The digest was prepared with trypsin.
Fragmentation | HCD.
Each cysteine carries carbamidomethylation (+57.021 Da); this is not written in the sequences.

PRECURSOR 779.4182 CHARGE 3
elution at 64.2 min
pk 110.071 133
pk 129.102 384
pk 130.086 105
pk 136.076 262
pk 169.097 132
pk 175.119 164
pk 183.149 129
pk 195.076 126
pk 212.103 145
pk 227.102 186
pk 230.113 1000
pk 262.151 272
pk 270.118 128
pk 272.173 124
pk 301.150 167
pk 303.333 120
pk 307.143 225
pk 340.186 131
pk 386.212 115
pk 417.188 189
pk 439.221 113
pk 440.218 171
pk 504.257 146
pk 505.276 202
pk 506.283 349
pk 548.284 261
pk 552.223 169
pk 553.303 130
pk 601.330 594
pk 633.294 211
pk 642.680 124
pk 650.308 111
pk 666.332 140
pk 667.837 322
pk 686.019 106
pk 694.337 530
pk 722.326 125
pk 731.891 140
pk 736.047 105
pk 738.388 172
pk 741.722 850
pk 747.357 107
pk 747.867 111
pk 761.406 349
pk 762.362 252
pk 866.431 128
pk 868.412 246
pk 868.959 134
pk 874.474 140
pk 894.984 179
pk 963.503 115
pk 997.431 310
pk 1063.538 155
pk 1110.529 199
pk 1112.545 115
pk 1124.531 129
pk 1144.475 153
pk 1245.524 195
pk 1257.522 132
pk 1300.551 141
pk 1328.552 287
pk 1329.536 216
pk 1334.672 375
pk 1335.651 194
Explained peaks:
* 110.071 = imm. H
* 175.119 = y1
* 183.149 = a2
* 262.151 = y2
* 340.186 = int. PLE
* 548.284 = b5
* 601.330 = y5
* 667.837 = y11^2+
* 731.891 = y12^2+
* 738.388 = y6
* 741.722 = y19^3+
* 866.431 = y7
* 874.474 = b8
* 894.984 = y15^2+
* 963.503 = y16^2+
* 1063.538 = y18^2+
* 1124.531 = y9
* 1334.672 = y11
Proposed peptide: IPAEHLNVKPLEEQHPLESR
P(correct): 99%
Mods: none
Formula: C103H166N30O32
Monoisotopic mass: 2335.2284 Da
Intensity explained: 32%
Bonds covered: 12 of 19
Measured neutral mass: 2335.233 Da
Order taken from the database: A3-E4, L6-V8, P10-L11, P16-E18